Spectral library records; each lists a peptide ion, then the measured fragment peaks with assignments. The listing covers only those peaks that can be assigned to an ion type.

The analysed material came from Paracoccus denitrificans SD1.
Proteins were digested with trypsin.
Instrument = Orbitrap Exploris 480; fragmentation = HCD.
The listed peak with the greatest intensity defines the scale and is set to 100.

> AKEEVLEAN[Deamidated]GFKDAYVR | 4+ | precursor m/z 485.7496
136.076	19	Y immonium
173.092	18	EA-CO internal
175.119	32	y1
183.076	11	EA-H2O internal
200.139	13	b2
201.087	10	EA internal
215.138	16	LE-CO internal
243.133	17	LE internal
259.092	8	EE internal
274.186	12	y2
358.160	13	EEV internal
376.210	18	y6++
437.250	14	y3
449.742	11	y7++
458.222	21	b4
478.253	72	y8++
508.288	29	y4
526.762	11	y9-H2O++
527.258	13	y9-NH3++
529.295	10	a5
535.767	100	y9++
539.283	12	b5-H2O
557.292	50	b5
562.281	10	y10-H2O++
571.285	73	y10++
623.314	63	y5
626.801	50	y11-H2O++
635.806	50	y11++
670.377	17	b6
692.347	10	y12++
751.412	29	y6
1070.528	14	y9
Match confidence: 0.99

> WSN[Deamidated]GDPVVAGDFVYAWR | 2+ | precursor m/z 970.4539
159.092	33	W immonium
169.134	21	PV-CO internal
175.119	15	y1
197.129	22	PV internal
274.118	14	b2
288.081	6	N[Deamidated]GD internal
296.196	10	PVV internal
361.198	4	y2
375.114	18	SN[Deamidated]GD internal
429.140	7	b4-NH3
432.234	10	y3
544.169	26	b5-NH3
561.191	25	b5
595.299	15	y4
690.361	10	y12++
694.368	7	y5
757.314	9	b7
841.439	22	y6
856.386	9	b8
956.462	9	y7
1013.481	50	y8
1084.519	89	y9
1183.591	62	y10
1282.655	9	y11
1379.711	100	y12
1494.748	6	y13
1551.756	4	y14
1666.800	8	y15
Match confidence: 0.99

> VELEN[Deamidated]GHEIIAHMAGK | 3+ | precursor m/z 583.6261
201.123	100	a2
204.135	17	y2
215.139	18	EL-CO internal
229.118	80	b2
243.134	10	EL internal
275.172	24	y3
406.212	19	y4
439.157	9	EN[Deamidated]GH internal
543.271	10	y5
553.793	13	y10++
614.308	21	y6
639.817	47	y12++
695.333	29	y13-H2O++
704.337	22	y13++
727.392	18	y7
751.873	7	y14-H2O++
752.370	8	y14-NH3++
760.878	58	y14++
816.396	13	y15-H2O++
825.401	15	y15++
840.479	17	y8
969.518	13	y9
1278.635	8	y12
Match confidence: 0.98

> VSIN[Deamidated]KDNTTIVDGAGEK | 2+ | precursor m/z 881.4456
129.102	45	y1-H2O
147.113	15	y1
187.107	37	b2
244.129	48	N[Deamidated]K internal
276.153	8	y2
282.178	9	b3-H2O
333.177	45	y3
357.215	11	IN[Deamidated]K internal
415.219	17	b4
461.235	100	y5
543.312	9	b5
576.260	67	y6
640.326	9	b6-H2O
658.342	19	b6
674.342	65	y13++
675.331	49	y7
679.836	10	b13++
731.856	65	y14++
823.410	16	y16-NH3++
831.910	51	y16++
872.438	53	p-H2O++
872.940	78	p-NH3++
889.465	41	y9
990.509	15	y10
1087.549	11	b10
1104.563	19	y11
1186.618	14	b11
1219.581	95	y12
1301.646	11	b12
1347.678	17	y13
1462.690	36	y14
Match confidence: 0.99

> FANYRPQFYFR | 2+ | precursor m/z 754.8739
120.081	80	F immonium
136.076	36	Y immonium
158.093	10	y1-NH3
175.119	92	y1
191.118	24	a2
219.113	28	b2
305.161	21	a3
333.155	22	b3
468.225	12	y3-NH3
637.311	12	y9-NH3++
652.321	32	b5
857.428	100	y6
877.432	12	b7
996.507	27	y7-NH3
1024.498	21	b8
1159.573	20	y8-NH3
1187.563	18	b9
1334.627	24	b10
Match confidence: 0.99